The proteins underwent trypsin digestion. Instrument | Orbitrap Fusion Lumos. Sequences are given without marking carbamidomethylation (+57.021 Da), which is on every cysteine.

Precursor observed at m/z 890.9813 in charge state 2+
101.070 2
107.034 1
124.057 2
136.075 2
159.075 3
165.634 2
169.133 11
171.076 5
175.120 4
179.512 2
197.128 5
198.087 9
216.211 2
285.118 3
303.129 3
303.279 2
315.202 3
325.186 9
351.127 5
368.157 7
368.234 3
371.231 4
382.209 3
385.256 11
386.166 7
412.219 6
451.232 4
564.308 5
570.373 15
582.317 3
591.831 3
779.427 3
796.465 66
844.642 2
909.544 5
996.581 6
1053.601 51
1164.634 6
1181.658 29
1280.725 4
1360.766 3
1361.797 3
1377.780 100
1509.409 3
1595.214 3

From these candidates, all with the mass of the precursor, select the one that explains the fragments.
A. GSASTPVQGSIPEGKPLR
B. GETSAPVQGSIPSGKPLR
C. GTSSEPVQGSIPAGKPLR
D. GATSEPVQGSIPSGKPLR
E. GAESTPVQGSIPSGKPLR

Answer: A
b and y ions matched: 11 for A, 3 for B, 4 for C, 3 for D and 3 for E.

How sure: 99%
Marked peaks: imm Q (101.07), internal-SA (159.08), internal-PV-CO (169.13), y(1) (175.12), internal-PV (197.13), b(3)-H2O (198.09), b(4)-H2O (285.12), b(4) (303.13), internal-PVQ (325.19), internal-PVQG (382.21), y(3) (385.26), b(5)-H2O (386.17), internal-PEGK (412.22), y(5) (570.37), y(7) (796.47), y(8) (909.54), y(9) (996.58), y(10) (1053.60), y(11)-NH3 (1164.63), y(11) (1181.66), y(12) (1280.73), y(13)-NH3 (1360.77), y(13) (1377.78)